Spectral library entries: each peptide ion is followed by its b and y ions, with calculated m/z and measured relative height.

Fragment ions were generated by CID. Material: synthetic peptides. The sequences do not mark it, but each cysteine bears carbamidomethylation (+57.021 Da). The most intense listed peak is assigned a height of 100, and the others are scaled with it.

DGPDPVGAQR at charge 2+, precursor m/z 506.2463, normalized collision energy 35
* 175.119 [3] y1
* 270.108 [5] b3
* 303.178 [8] y2
* 314.182 [16] y6(2+)
* 374.215 [7] y3
* 385.135 [38] b4
* 420.222 [77] y8(2+)
* 431.236 [49] y4
* 448.733 [17] y9(2+)
* 482.188 [3] b5
* 530.305 [6] y5
* 581.257 [21] b6
* 627.357 [100] y6
* 638.278 [2] b7
* 709.315 [4] b8
* 742.384 [8] y7
* 837.374 [4] b9
* 839.437 [2] y8

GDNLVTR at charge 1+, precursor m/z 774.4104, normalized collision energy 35
* 400.183 [3] b4
* 488.319 [1] y4
* 499.251 [2] b5
* 602.362 [100] y5

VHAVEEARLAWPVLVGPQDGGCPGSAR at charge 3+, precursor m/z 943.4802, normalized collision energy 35
* 308.172 [2] b3
* 381.172 [2] y8(2+)
* 407.240 [1] b4
* 438.685 [2] y9(2+)
* 446.735 [1] b8(2+)
* 487.262 [18] y5
* 503.277 [3] b9(2+)
* 536.283 [2] b5
* 538.796 [13] b10(2+)
* 551.241 [18] y11(2+)
* 579.751 [28] y12(2+)
* 629.286 [6] y13(2+)
* 631.836 [30] b11(2+)
* 647.293 [4] y6
* 665.325 [2] b6
* 680.362 [12] b12(2+)
* 685.828 [8] y14(2+)
* 704.314 [4] y7
* 729.896 [14] b13(2+)
* 736.362 [4] b7
* 761.336 [14] y8
* 783.888 [40] y16(2+)
* 786.438 [54] b14(2+)
* 835.972 [100] b15(2+)
* 864.483 [45] b16(2+)
* 876.363 [35] y9
* 892.464 [5] b8
* 912.446 [8] y18(2+)
* 913.010 [2] b17(2+)
* 968.989 [2] y19(2+)
* 977.039 [3] b18(2+)
* 1004.421 [3] y10
* 1005.548 [5] b9
* 1034.552 [9] b19(2+)
* 1047.039 [2] y20(2+)
* 1063.063 [6] b20(2+)
* 1076.585 [43] b10
* 1082.558 [4] y21(2+)
* 1091.574 [7] b21(2+)
* 1101.474 [38] y11
* 1147.079 [4] y22(2+)
* 1158.496 [89] y12
* 1171.589 [8] b22(2+)
* 1211.600 [4] y23(2+)
* 1248.626 [2] b24(2+)
* 1257.564 [18] y13
* 1261.134 [9] y24(2+)
* 1262.664 [49] b11
* 1292.142 [9] b25(2+)
* 1296.653 [16] y25(2+)
* 1327.661 [6] b26(2+)
* 1370.648 [6] y14
* 1458.785 [6] b13
* 1566.769 [8] y16
* 1571.869 [4] b14
* 1670.938 [11] b15
* 1727.959 [5] b16
* 1752.849 [2] y17

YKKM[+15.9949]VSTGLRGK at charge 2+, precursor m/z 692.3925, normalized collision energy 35
* 292.166 [19] b2
* 360.235 [12] y3
* 420.261 [12] b3
* 482.766 [16] y9(2+)
* 530.341 [12] y5
* 546.813 [100] y10(2+)
* 567.296 [12] b4
* 590.829 [25] b10(2+)
* 610.861 [12] y11(2+)
* 619.340 [25] b11(2+)
* 631.389 [19] y6
* 666.364 [28] b5
* 718.421 [69] y7
* 817.489 [53] y8
* 854.444 [3] b7
* 964.524 [47] y9
* 1092.619 [41] y10

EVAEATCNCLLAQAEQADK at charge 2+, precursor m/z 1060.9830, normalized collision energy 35
* 333.177 [5] y3
* 429.198 [3] b4
* 461.235 [15] y4
* 487.251 [3] y9(2+)
* 500.235 [2] b5
* 543.793 [4] y10(2+)
* 590.278 [14] y5
* 601.283 [7] b6
* 623.808 [1] y11(2+)
* 661.315 [52] y6
* 680.830 [3] y12(2+)
* 760.845 [3] y13(2+)
* 761.313 [7] b7
* 789.374 [49] y7
* 811.369 [4] y14(2+)
* 846.888 [12] y15(2+)
* 860.411 [100] y8
* 875.356 [25] b8
* 911.409 [8] y16(2+)
* 946.927 [40] y17(2+)
* 973.495 [38] y9
* 996.462 [5] y18(2+)
* 1035.387 [10] b9
* 1086.579 [19] y10
* 1148.471 [17] b10
* 1246.610 [12] y11
* 1261.555 [32] b11
* 1332.592 [13] b12
* 1360.653 [29] y12
* 1460.651 [15] b13
* 1520.683 [23] y13
* 1531.688 [10] b14
* 1621.731 [26] y14
* 1660.731 [3] b15
* 1692.768 [22] y15
* 1788.789 [13] b16
* 1821.811 [2] y16
* 1859.826 [3] b17
* 1974.853 [4] b18
* 1991.916 [2] y18

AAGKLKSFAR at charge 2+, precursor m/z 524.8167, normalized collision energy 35
* 175.119 [13] y1
* 328.198 [17] b4
* 393.224 [9] y3
* 425.269 [17] y7(2+)
* 437.761 [26] b9(2+)
* 441.282 [39] b5
* 453.780 [70] y8(2+)
* 480.257 [65] y4
* 489.298 [26] y9(2+)
* 569.377 [9] b6
* 608.352 [100] y5
* 721.436 [83] y6
* 803.477 [4] b8
* 874.515 [9] b9
* 906.552 [9] y8

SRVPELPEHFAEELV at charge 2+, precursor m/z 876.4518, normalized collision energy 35
* 343.209 [2] b3
* 523.275 [9] b9(2+)
* 569.304 [12] b5
* 596.809 [9] b10(2+)
* 632.328 [14] b11(2+)
* 682.388 [34] b6
* 696.849 [31] b12(2+)
* 707.361 [2] y6
* 761.370 [76] b13(2+)
* 779.441 [2] b7
* 817.912 [100] b14(2+)
* 844.420 [7] y7
* 908.484 [11] b8
* 1045.542 [15] b9
* 1070.515 [19] y9
* 1183.599 [5] y10
* 1192.611 [11] b10
* 1263.648 [5] b11
* 1392.691 [2] b12
* 1409.695 [5] y12
* 1508.763 [1] y13

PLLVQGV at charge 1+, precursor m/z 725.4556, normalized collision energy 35
* 211.144 [11] b2
* 303.166 [12] y3
* 324.228 [49] b3
* 402.235 [15] y4
* 423.297 [62] b4
* 515.319 [12] y5
* 551.355 [100] b5
* 608.377 [33] b6
* 628.403 [1] y6

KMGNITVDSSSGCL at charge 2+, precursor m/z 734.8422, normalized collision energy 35
* 260.143 [2] b2
* 292.133 [16] y2
* 317.164 [2] b3
* 349.154 [10] y3
* 431.207 [5] b4
* 436.186 [18] y4
* 517.253 [2] b10(2+)
* 523.218 [22] y5
* 544.291 [77] b5
* 560.769 [2] b11(2+)
* 589.280 [7] b12(2+)
* 610.250 [46] y6
* 645.339 [40] b6
* 669.295 [94] b13(2+)
* 725.277 [100] y7
* 744.407 [100] b7
* 824.345 [32] y8
* 859.434 [48] b8
* 925.393 [78] y9
* 946.466 [32] b9
* 1033.498 [38] b10
* 1038.477 [9] y10
* 1120.530 [32] b11
* 1152.520 [2] y11
* 1177.552 [27] b12
* 1209.542 [10] y12
* 1337.582 [3] b13

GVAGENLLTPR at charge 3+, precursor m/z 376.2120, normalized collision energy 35
* 157.097 [100] b2
* 175.119 [20] y1
* 228.134 [30] b3
* 485.769 [30] y9(2+)
* 486.303 [40] y4
* 641.325 [10] b7

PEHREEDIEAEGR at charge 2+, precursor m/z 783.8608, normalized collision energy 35
* 232.140 [6] y2
* 364.162 [1] b3
* 432.220 [16] y4
* 520.263 [2] b4
* 561.263 [2] y5
* 602.284 [4] y10(2+)
* 649.305 [5] b5
* 668.294 [5] b11(2+)
* 670.813 [100] y11(2+)
* 674.347 [75] y6
* 696.805 [1] b12(2+)
* 735.334 [5] y12(2+)
* 778.348 [5] b6
* 789.374 [3] y7
* 893.375 [63] b7
* 918.416 [4] y8
* 1006.459 [1] b8
* 1047.459 [7] y9
* 1135.501 [13] b9
* 1206.539 [2] b10
* 1335.581 [13] b11
* 1392.603 [4] b12